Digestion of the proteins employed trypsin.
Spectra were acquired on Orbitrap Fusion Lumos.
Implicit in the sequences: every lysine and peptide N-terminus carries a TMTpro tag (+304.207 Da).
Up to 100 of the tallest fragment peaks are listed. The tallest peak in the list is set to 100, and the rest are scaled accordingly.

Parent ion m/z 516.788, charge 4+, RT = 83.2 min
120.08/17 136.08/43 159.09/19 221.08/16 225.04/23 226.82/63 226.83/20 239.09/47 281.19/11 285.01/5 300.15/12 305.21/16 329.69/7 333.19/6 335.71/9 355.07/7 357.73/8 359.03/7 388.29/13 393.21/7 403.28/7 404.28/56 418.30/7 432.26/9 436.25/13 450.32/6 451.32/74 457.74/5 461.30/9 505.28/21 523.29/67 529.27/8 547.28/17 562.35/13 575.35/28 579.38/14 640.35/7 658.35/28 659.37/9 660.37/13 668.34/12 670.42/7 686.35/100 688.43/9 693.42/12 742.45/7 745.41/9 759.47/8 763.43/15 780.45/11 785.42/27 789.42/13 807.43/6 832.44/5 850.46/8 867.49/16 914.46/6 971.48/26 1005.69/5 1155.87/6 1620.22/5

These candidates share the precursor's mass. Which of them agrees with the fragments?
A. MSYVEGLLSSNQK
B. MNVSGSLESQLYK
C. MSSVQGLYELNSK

MSYVEGLLSSNQK, listed as A. The b and y ion matches total 11 for A, 2 for B and 3 for C.

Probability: 99%
Annotation:
136.08,immonium Y
300.15,internal EGL
305.21,tag ion
436.25,b1
451.32,y1
505.28,b2-H2O
523.29,b2
562.35,y2-NH3
579.38,y2
658.35,a3
668.34,b3-H2O
686.35,b3
693.42,y3
763.43,y4-NH3
780.45,y4
785.42,b4
850.46,y5-NH3
867.49,y5
914.46,b5
971.48,b6